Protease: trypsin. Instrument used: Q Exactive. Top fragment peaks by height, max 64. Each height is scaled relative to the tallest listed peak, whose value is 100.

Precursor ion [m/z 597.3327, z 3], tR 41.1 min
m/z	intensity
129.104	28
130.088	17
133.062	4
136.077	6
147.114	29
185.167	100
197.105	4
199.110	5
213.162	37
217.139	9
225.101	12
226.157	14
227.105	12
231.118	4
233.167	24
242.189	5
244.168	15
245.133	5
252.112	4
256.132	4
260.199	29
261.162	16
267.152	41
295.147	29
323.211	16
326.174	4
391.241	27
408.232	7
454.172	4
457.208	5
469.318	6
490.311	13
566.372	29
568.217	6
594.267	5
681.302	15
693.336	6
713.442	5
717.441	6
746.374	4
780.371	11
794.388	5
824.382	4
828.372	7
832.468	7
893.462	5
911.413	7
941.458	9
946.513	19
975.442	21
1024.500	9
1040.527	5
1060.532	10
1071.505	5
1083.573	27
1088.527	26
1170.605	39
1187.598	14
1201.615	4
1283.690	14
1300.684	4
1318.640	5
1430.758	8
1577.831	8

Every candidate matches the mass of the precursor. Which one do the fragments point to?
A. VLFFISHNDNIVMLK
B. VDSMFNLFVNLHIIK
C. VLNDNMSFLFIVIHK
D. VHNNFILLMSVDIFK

Candidate A. Count the b and y ions that match: 15 for A, 2 for B, 3 for C and 1 for D.

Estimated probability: 90%
Fragment matches:
y1-H2O 129.104
y1-NH3 130.088
y1 147.114
a2 185.167
int(SH-CO) 197.105
b2 213.162
int(ML-CO) 217.139
int(SH) 225.101
int(VM) 231.118
int(LF-CO) 233.167
y2-H2O 242.189
int(ML) 245.133
int(HN) 252.112
y2 260.199
int(LF) 261.162
int(FF-CO) 267.152
int(FF) 295.147
y3 391.241
int(LFF) 408.232
int(SHND) 454.172
int(NDNI) 457.208
y4 490.311
y6 717.441
y7 832.468
y8 946.513
y9 1083.573
y10 1170.605
b10 1187.598
y11 1283.690
b11 1300.684
y12 1430.758
y13 1577.831